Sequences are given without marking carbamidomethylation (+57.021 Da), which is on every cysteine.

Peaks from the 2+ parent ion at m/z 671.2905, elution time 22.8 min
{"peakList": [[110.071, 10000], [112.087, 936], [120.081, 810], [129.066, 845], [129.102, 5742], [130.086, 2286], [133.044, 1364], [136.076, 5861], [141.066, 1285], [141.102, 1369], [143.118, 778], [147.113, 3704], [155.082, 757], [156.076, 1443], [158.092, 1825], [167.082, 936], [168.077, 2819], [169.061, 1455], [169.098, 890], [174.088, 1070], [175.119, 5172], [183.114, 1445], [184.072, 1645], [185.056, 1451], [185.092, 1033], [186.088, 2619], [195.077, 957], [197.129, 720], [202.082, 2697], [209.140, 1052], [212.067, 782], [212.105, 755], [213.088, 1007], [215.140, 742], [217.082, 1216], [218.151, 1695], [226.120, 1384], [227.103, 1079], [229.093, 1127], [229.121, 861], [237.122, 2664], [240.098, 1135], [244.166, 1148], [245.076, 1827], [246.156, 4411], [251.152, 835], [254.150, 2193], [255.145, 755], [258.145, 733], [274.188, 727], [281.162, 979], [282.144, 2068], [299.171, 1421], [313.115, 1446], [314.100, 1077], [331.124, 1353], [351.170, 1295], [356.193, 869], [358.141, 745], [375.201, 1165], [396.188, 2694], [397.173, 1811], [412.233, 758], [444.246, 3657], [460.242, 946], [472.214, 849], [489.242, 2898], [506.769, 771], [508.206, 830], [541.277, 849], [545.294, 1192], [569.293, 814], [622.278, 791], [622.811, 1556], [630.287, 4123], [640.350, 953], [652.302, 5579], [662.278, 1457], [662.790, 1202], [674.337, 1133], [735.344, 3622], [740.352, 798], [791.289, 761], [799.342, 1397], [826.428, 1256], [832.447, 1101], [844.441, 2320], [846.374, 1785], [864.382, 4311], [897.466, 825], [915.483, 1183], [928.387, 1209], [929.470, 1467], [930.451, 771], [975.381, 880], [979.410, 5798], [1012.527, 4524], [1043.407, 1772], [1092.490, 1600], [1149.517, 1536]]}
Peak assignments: 175.12 is y1 +R; 246.16 is y2 +A; 375.20 is y3 +E; 489.24 is y4 +N; 652.30 is y5 +Y; 799.34 is y6 +M[+15.9949]; 928.39 is y7 +E; 1043.41 is y8 +D; 186.09 is b2 +QG; 299.17 is b3 +L; 472.21 is y4-NH3; 735.34 is y6-CH4SO; 864.38 is y7-CH4SO; 979.41 is y8-CH4SO; 1092.49 is y9-CH4SO; 1149.52 is y10-CH4SO; 168.08 is b2-H2O; 169.06 is b2-NH3; 281.16 is b3-H2O; 282.14 is b3-NH3; 396.19 is b4-H2O; 397.17 is b4-NH3; 158.09 is a2; 662.28 is prec-H2O²⁺; 662.79 is prec-NH3²⁺; 112.09 is R-NH3 immonium; 136.08 is Y immonium
Call: QGLDEM[+15.9949]YNEAR
Certainty: high, 99%
Mods: oxidation on M6 | Theoretical neutral mass: 1340.5667 Da | Protein's organism: Homo sapiens | Neutral mass: 1340.566 Da | Residues the ladder does not order: Q1-G2

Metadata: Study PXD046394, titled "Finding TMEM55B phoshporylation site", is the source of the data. Taxon: Homo sapiens. Conditions of this sample: strain: U2OS; material: cells; genotype: TMEM55B wild type-GFP expression (adenovirus); treatment: sodium arsenite; dose: 300 µM; time: 2 h; extract: GFP pull-down, gel band, chymotrypsin digest. Spectra were acquired by HCD fragmentation; the instrument was Orbitrap Fusion Lumos.